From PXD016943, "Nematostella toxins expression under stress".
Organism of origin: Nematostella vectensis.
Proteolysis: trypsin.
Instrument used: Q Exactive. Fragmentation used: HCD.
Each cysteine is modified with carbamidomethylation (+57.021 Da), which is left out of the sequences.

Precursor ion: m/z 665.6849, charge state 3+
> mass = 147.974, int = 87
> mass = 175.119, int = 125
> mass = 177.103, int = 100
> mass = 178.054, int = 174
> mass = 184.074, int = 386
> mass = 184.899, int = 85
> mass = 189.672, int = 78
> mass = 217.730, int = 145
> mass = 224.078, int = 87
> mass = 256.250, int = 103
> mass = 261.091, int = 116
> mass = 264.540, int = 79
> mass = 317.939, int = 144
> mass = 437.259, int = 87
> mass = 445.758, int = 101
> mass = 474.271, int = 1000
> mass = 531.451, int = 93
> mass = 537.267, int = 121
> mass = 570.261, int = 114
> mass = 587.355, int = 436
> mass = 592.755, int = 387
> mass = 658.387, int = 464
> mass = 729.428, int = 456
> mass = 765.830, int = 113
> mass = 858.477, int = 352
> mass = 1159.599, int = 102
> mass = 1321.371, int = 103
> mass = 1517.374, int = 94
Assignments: {"175.119": "y1", "177.103": "a2", "261.091": "internal ME", "474.271": "y4", "587.355": "y5", "658.387": "y6", "729.428": "y7", "858.477": "y8", "1159.599": "y11"}
Proposed sequence: GFFEELIGLMEAALGLER
Confidence: 90%
Modifications: none
Formula: C91H143N21O27S
Mass error: +7.3 ppm
Cleavages seen: 7 of 17
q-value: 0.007
From protein: Clathrin heavy chain (NEMVEDRAFT_v1g163153, A7RVC0)
Observed mass: 1994.033 Da
Order not fixed by the main ion series: G1-I7, G8-M10, G15-E17